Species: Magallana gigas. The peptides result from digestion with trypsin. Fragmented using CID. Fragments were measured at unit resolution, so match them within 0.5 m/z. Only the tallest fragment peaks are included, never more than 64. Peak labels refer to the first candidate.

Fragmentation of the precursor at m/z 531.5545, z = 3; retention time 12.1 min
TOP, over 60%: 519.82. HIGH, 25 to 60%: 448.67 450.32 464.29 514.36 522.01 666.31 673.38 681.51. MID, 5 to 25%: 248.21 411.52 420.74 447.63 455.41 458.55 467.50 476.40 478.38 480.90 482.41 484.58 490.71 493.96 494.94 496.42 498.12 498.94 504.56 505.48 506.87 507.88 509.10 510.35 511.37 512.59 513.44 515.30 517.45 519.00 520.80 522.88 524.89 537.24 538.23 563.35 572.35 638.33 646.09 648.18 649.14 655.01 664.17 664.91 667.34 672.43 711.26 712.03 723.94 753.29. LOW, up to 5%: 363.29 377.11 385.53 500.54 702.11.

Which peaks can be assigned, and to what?
* 248.21 = y2 +TK
* 363.29 = y3 +D
* 450.32 = y4 +S
* 537.24 = y5 +S
* 666.31 = y6 +E
* 420.74 = y7²⁺ +C(pam)
* 478.38 = y8²⁺ +D
* 711.26 = y12²⁺
* 638.33 = b6
* 753.29 = b7 +D
* 464.29 = b8²⁺ +C(pam)
* 572.35 = b10²⁺ +ES
* 673.38 = b12²⁺ +SD
* 723.94 = b13²⁺ +T
* 455.41 = b8-H2O²⁺
* 519.82 = b9-H2O²⁺
* 538.23 = y5 isotope
* 667.34 = y6 isotope

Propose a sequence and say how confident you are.
GNLHTDDC(pam)ESSDTK - 0.90

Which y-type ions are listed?
y2, y3, y4, y5, y6, y7, y8 and y12.

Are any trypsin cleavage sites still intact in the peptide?
Zero.

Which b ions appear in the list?
b6, b7, b8, b10, b12 and b13.